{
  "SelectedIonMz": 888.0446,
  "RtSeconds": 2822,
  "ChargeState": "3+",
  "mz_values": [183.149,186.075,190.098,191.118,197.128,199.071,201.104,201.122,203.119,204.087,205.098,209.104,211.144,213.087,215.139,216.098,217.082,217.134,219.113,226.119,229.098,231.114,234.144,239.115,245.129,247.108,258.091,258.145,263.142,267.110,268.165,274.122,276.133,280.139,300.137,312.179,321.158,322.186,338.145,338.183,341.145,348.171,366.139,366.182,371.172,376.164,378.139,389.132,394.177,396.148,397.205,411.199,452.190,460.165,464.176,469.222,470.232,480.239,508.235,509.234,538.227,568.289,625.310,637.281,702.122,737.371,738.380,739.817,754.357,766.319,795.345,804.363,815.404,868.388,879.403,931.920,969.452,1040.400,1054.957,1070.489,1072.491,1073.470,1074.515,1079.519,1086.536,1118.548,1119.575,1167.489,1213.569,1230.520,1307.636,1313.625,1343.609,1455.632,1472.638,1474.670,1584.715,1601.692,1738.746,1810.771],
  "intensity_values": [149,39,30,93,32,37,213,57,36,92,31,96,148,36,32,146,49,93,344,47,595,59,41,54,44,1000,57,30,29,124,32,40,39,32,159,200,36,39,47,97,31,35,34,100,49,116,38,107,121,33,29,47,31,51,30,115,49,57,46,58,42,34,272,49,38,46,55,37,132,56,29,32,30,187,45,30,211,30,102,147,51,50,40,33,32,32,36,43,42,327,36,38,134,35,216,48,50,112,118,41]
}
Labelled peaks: 338.183 is y2, 469.222 is y3, 568.289 is y4, 625.310 is y5, 754.357 is y6, 868.388 is y7, 969.452 is y8, 1070.489 is y9, 1230.520 is y10, 1343.609 is y11, 1472.638 is y12, 1601.692 is y13, 1738.746 is y14, 1054.957 is y18^2, 247.108 is b2, 394.177 is b3, 321.158 is y2-NH3, 452.190 is y3-NH3, 276.133 is y4-NH3^2, 1455.632 is y12-NH3, 931.920 is y16-H2O^2, 229.098 is b2-H2O, 376.164 is b3-H2O, 219.113 is a2, 366.182 is a3, 203.119 is internal-VM-CO, 205.098 is internal-GF, 209.104 is internal-AH, 216.098 is internal-TN, 231.114 is internal-VM, 239.115 is internal-HE-CO, 258.091 is internal-C[+57.0215]P, 267.110 is internal-HE, 274.122 is internal-IC[+57.0215], 280.139 is internal-AAH, 300.137 is internal-PMA, 338.145 is internal-AHE, 371.172 is internal-PMAA, 378.139 is internal-HEE-H2O, 389.132 is internal-C[+57.0215]PM, 396.148 is internal-HEE, 460.165 is internal-C[+57.0215]PMA, 508.235 is internal-PMAAH, 509.234 is internal-HEEI
Proposed sequence: [+42.0106]-FGFC[+57.0215]PMAAHEEIC[+57.0215]TTNEGVMYR
P(correct): 0.99
Other candidates: none close
Elemental formula: C114H168N30O36S4; Monoisotopic mass: 2661.1120 Da; Error: -0.0 ppm; Bonds covered: 16 of 21; Measured neutral mass: 2661.112 Da; Residues the ladder does not order: F1-G2, P5-A8, Y21-R22

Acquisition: The origin of the sample is Homo sapiens. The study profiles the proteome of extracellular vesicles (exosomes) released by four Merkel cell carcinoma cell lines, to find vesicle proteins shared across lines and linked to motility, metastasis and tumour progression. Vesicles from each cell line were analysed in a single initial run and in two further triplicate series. Experimental condition: health: Merkel cell carcinoma; material: extracellular vesicles (exosomes) from cell culture; strain: MCC13. Protease for the digest: trypsin. The experiment used HCD for fragmentation.